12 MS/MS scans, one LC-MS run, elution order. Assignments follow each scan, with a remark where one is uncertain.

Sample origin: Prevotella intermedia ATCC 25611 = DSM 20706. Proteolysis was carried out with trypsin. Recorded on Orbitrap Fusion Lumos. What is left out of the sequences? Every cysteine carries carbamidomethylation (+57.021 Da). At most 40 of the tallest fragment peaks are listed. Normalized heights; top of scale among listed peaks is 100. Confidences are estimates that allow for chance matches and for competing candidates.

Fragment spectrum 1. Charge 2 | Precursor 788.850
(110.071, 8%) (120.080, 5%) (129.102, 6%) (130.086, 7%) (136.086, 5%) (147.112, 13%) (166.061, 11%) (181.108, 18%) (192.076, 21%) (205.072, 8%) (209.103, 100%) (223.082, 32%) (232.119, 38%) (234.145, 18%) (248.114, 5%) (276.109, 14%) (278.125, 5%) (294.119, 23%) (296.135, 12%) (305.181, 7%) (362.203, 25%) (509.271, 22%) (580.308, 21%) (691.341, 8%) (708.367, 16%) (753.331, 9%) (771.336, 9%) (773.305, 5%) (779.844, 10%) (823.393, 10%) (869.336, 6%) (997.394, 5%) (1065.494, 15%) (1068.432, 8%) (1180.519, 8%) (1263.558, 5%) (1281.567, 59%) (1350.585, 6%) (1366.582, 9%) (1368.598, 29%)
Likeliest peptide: AHSTDNQDQAFGASK (secure)
Calculated monoisotopic mass: 1575.6914 Da
Peak labels:
209.103: b2
1281.567: y12
1368.598: y13
362.203: y4
509.271: y5
580.308: y6
181.108: a2
234.145: y2
708.367: y7
1065.494: y10
147.112: y1
296.135: b3
823.393: y8
779.844: prec-H2O++
753.331: y14++
1180.519: y11
1068.432: b10
691.341: y7-NH3
110.071: Imm-H
305.181: y3
130.086: y1-NH3
129.102: y1-H2O
869.336: b8
1350.585: y13-H2O
120.080: Imm-F
1263.558: y12-H2O
278.125: b3-H2O
997.394: b9

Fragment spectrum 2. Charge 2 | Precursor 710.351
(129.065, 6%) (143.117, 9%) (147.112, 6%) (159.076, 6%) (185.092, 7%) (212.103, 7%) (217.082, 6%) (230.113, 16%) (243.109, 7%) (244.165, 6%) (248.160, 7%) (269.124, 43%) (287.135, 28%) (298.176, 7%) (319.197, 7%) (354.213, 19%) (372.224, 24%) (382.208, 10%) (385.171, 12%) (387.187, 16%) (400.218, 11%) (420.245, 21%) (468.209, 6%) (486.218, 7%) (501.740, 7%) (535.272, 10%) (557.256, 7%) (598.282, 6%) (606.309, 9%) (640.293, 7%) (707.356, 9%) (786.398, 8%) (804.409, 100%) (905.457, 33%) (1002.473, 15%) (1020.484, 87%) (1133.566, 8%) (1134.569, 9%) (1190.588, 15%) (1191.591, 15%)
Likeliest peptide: GATGIDTPTTDAATK (secure)
Calculated monoisotopic mass: 1418.6889 Da
Peak labels:
804.409: y8
1020.484: y10
269.124: b4-H2O
905.457: y9
287.135: b4
372.224: y4-H2O
230.113: b3
387.187: internal TGID
1002.473: y10-H2O
1191.591: y12 13C
1190.588: y12
400.218: b5
382.208: b5-H2O
1134.569: y11 13C
707.356: y7
606.309: y6
1133.566: y11
786.398: y8-H2O
248.160: y2
212.103: b3-H2O
501.740: y10-H2O++
319.197: y3
557.256: internal PTTDAA
486.218: internal PTTDA
217.082: internal DT
129.065: b2
159.076: internal TG
598.282: b7-H2O
147.112: y1

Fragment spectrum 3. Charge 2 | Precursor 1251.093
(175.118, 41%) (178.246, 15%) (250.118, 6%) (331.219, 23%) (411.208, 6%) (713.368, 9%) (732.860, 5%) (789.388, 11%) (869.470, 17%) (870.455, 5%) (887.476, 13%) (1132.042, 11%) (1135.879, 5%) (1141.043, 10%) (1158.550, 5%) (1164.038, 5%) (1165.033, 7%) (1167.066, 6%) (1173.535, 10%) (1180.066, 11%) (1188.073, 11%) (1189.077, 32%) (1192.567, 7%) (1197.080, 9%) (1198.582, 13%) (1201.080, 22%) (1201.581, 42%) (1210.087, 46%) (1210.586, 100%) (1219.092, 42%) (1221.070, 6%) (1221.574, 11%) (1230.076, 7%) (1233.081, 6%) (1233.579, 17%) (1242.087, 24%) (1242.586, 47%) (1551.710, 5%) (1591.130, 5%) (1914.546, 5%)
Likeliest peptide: NYIANNVM[Oxidation]TYGEIDSRPTDRR (probable)
Calculated monoisotopic mass: 2500.1765 Da
Peak labels:
1242.586: prec-NH3++
1219.092: prec-CH4SO++
175.118: y1
1242.087: prec-H2O++
331.219: y2
869.470: y7-H2O
887.476: y7
789.388: b7
250.118: a2
1164.038: b20++
870.455: y7-NH3
732.860: y12++

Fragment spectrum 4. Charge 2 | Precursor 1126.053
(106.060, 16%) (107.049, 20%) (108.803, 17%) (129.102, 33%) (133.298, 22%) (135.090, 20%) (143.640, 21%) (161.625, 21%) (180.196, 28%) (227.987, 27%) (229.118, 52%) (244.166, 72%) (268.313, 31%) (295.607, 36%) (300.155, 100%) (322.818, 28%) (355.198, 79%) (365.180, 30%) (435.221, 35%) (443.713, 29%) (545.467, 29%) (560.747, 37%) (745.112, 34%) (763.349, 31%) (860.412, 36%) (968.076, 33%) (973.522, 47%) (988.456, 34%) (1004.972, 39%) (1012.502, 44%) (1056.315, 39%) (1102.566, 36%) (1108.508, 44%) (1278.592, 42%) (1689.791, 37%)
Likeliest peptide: VEAYVDNTKEEPMMLKEPK (probable)
Calculated monoisotopic mass: 2250.0912 Da
Peak labels:
300.155: b3
355.198: y3-H2O
244.166: y2
229.118: b2
973.522: y8
1278.592: b11
1102.566: y9
129.102: y1-H2O

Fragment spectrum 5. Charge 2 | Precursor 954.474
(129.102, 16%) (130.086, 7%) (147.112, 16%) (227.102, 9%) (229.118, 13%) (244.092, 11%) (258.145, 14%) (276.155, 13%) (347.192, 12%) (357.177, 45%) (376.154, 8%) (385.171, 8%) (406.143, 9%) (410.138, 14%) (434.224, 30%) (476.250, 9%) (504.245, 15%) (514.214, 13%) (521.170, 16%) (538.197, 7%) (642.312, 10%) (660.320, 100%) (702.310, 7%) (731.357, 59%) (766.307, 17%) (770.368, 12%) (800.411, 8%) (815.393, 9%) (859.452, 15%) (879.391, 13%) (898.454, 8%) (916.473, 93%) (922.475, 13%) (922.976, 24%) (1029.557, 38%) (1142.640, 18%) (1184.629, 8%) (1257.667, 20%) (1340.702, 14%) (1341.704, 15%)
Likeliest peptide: LDQFM[Oxidation]DLIGKAPESAEK (secure)
Calculated monoisotopic mass: 1906.9346 Da
Peak labels:
660.320: y6
916.473: y9
731.357: y7
357.177: b3
1029.557: y10
434.224: y4
922.976: prec-CH4SO++ 13C
1257.667: y12
1142.640: y11
766.307: b6
129.102: y1-H2O
147.112: y1
504.245: b4
1341.704: y13-CH4SO 13C
859.452: y8
1340.702: y13-CH4SO
258.145: y2-H2O
410.138: internal FM[Oxidation]D
514.214: internal PESAE
276.155: y2
922.475: prec-CH4SO++
879.391: b7
229.118: b2
347.192: y3
244.092: internal DQ
642.312: y6-H2O
476.250: a4
227.102: internal PE
815.393: b7-CH4SO
898.454: y9-H2O
385.171: internal APES
376.154: internal M[Oxidation]DL
1184.629: b11-CH4SO
130.086: y1-NH3
538.197: internal DQFM[Oxidation]
702.310: b6-CH4SO

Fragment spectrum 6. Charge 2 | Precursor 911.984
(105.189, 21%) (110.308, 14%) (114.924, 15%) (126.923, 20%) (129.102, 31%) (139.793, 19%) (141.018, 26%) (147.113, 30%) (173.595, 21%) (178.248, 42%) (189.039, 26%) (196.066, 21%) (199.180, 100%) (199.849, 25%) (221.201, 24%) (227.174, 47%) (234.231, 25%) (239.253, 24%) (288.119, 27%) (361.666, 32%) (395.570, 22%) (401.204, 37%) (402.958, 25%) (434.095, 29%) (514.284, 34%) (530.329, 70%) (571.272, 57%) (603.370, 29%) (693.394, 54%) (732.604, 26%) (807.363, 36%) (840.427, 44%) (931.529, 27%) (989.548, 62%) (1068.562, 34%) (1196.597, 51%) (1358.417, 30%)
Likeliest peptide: LITDALEQVM[Oxidation]YPGTKK (probable)
Calculated monoisotopic mass: 1821.9546 Da
Peak labels:
199.180: a2
530.329: y5
693.394: y6
1196.597: y10
227.174: b2
840.427: y7
401.204: internal ITDA
514.284: b5
129.102: y1-H2O
147.113: y1
288.119: internal TDA

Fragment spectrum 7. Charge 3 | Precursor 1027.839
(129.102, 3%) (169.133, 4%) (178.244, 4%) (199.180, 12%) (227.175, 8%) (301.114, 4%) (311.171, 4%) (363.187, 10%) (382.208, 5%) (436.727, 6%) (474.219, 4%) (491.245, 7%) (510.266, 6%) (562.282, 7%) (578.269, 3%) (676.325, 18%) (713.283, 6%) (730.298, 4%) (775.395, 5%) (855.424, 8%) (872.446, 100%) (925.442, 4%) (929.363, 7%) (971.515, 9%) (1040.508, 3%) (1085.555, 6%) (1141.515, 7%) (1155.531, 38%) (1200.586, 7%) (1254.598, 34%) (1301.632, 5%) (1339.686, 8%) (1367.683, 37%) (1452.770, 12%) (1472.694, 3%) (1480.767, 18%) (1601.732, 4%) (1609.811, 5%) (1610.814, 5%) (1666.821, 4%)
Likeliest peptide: IITDYRDYDVLIEGNTDNVPVNAQSEK (secure)
Calculated monoisotopic mass: 3080.4938 Da
Peak labels:
872.446: y8
1155.531: b9
1367.683: b11
1254.598: b10
1480.767: b12
676.325: y6
199.180: a2
1452.770: a12
363.187: y3
971.515: y9
1339.686: a11
855.424: y8-NH3
227.175: b2
562.282: y5
1200.586: y11
491.245: y4
510.266: internal PVNAQ
1085.555: y10
436.727: y8++
1610.814: b13 13C
382.208: internal PVNA
1301.632: y12
775.395: y7
1609.811: b13
311.171: internal NVP
1601.732: y15
301.114: internal EGN
474.219: y4-NH3
1666.821: b14
129.102: y1-H2O
1472.694: y14
578.269: b9++
1040.508: b8

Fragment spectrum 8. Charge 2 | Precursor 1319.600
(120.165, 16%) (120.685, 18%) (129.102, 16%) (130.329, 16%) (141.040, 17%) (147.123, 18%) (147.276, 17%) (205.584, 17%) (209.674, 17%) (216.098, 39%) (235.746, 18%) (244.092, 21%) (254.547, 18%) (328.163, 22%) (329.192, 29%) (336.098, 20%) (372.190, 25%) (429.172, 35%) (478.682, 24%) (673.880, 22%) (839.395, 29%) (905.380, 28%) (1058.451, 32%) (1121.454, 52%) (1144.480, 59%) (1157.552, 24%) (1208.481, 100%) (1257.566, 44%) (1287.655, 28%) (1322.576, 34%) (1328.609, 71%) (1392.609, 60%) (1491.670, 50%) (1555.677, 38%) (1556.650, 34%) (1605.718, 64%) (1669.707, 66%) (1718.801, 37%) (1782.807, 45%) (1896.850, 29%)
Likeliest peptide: TNVGQQDIINYALSSENEM[Oxidation]GEGPR (probable)
Calculated monoisotopic mass: 2637.1977 Da | Protein match: Adhesin (CUB97_05085, A0A2M8M8Y7)
Peak labels:
1208.481: y11
1328.609: y13-CH4SO
1669.707: y15
1605.718: y15-CH4SO
1392.609: y13
1121.454: y10
1491.670: y14-CH4SO
1782.807: y16
1257.566: y12-CH4SO
216.098: b2
1555.677: y14
1718.801: y16-CH4SO
429.172: internal GQQD
839.395: b8-NH3
329.192: y3
905.380: y8
372.190: b4
244.092: internal GEG

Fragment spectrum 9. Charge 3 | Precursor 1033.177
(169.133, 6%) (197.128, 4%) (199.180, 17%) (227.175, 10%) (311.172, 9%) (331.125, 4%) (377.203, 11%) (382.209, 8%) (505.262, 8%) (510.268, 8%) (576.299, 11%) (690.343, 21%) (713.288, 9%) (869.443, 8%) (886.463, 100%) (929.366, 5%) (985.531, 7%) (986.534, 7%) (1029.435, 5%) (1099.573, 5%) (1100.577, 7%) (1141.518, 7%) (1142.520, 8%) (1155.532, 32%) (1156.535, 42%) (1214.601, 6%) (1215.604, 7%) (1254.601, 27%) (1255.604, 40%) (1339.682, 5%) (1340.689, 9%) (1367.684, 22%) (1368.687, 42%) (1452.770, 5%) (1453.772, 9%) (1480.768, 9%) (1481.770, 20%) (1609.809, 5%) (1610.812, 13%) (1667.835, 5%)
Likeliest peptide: IITDYRDYDVLIEGNTDNVPVNSQSEK (uncertain)
Peak labels:
1156.535: b9 13C
1255.604: b10 13C
1155.532: b9
1254.601: b10
1367.684: b11
199.180: a2
227.175: b2
311.172: internal NVP
1480.768: b12
1452.770: a12
1609.809: b13
1339.682: a11
331.125: internal NTD

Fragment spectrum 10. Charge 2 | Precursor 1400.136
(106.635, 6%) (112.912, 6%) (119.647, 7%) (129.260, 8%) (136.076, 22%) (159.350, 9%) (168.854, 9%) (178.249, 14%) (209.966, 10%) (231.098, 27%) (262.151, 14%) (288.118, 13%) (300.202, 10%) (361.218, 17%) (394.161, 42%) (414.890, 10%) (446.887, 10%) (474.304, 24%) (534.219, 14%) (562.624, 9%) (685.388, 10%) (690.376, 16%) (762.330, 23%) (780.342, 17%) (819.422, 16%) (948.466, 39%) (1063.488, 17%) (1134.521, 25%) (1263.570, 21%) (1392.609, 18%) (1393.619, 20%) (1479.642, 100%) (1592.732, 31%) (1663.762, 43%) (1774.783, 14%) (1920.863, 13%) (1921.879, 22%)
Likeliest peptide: TEYVSAEVQEAISEEADEETDLVSR (secure)
Calculated monoisotopic mass: 2798.2618 Da | Protein match: Translation initiation factor IF-2 (infB, A0A2D3LIT6)
Peak labels:
1479.642: y13
1663.762: y15
394.161: b3
948.466: y8
1592.732: y14
231.098: b2
1134.521: y10
474.304: y4
762.330: b7-H2O
1921.879: y17 13C
136.076: Imm-Y
1263.570: y11
1393.619: y12 13C
1392.609: y12
361.218: y3
780.342: b7
1063.488: y9
819.422: y7
690.376: y6
262.151: y2
1774.783: y16-H2O
288.118: internal SAE
1920.863: y17

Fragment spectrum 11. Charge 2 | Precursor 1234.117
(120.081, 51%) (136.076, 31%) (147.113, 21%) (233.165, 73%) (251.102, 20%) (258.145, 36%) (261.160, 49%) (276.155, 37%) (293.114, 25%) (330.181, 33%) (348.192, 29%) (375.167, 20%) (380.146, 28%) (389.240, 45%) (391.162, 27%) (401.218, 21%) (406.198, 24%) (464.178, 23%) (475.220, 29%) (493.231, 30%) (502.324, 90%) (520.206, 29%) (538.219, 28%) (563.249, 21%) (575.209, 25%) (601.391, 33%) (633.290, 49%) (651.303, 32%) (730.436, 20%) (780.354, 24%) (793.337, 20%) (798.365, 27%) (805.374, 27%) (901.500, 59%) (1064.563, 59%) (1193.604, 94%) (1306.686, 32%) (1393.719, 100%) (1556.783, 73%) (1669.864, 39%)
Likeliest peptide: FISASYELYSIEYGNEVLIEK (secure)
Calculated monoisotopic mass: 2466.2206 Da
Peak labels:
1393.719: y12
1193.604: y10
502.324: y4
233.165: a2
1556.783: y13
901.500: y8
1064.563: y9
120.081: Imm-F
261.160: b2
389.240: y3
1669.864: y14
276.155: y2
258.145: y2-H2O
330.181: b3-H2O
601.391: y5
1306.686: y11
136.076: Imm-Y
493.231: internal SYEL
348.192: b3
380.146: internal SYE
798.365: b7
293.114: internal YE
406.198: internal YEL
780.354: b7-H2O
464.178: internal EYGN
401.218: b4-H2O
147.113: y1
730.436: y6
251.102: internal SY

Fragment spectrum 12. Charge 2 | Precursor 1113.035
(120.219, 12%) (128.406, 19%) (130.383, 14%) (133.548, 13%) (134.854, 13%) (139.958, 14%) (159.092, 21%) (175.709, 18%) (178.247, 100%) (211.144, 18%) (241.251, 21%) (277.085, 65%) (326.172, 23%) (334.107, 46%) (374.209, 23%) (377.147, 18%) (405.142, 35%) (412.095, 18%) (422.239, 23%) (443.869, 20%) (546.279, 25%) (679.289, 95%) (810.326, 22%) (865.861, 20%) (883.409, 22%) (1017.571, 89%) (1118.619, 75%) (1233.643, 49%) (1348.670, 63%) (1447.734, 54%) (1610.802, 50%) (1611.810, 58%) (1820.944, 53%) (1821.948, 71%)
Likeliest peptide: M[Oxidation]EGAPIYVDDTPGLSVFELR (probable)
Calculated monoisotopic mass: 2224.0722 Da
Peak labels:
1017.571: y9
1118.619: y10
1821.948: y16 13C
277.085: b2
1348.670: y12
1611.810: y14 13C
1447.734: y13
1820.944: y16
1610.802: y14
1233.643: y11
334.107: b3
405.142: b4
374.209: internal PIY
377.147: a4
211.144: internal PI